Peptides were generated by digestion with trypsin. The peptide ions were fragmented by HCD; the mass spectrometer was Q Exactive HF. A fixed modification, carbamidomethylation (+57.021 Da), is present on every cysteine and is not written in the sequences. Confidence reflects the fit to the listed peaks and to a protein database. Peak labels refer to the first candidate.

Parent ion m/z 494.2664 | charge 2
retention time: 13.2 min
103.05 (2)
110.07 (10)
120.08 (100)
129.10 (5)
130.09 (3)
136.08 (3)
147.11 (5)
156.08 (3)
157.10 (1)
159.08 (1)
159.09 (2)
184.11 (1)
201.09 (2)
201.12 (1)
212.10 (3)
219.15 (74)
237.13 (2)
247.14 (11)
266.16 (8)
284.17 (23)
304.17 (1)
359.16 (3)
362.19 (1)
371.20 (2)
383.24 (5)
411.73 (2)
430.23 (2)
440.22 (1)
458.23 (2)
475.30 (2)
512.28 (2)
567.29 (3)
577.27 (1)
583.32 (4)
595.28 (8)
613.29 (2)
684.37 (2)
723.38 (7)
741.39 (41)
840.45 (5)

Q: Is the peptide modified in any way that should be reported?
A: No, nothing to report.

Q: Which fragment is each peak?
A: y1 +K = 147.11; y2 +H = 284.17; y3 +V = 383.24; y4 +E = 512.28; y5 +A = 583.32; y6 +T = 684.37; y7 +G = 741.39; y7^2 = 371.20; y8 +V = 840.45; b2 +FV = 247.14; b3 +G = 304.17; y1-H2O = 129.10; y1-NH3 = 130.09; y2-H2O = 266.16; y7-H2O = 723.38; y7-H2O^2 = 362.19; y8-H2O^2 = 411.73; a2 = 219.15; internal-VG = 157.10; internal-GT = 159.08; internal-AE = 201.09; internal-VH = 237.13; internal-GTAE = 359.16; Imm-H = 110.07; Imm-F = 120.08

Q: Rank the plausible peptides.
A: FVGTAEVHK, very strong

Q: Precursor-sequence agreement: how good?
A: theoretical_mz=494.2665; error=-0.3 ppm.

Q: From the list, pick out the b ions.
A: b2 and b3.

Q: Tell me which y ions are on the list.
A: y1, y2, y3, y4, y5, y6, y7 and y8.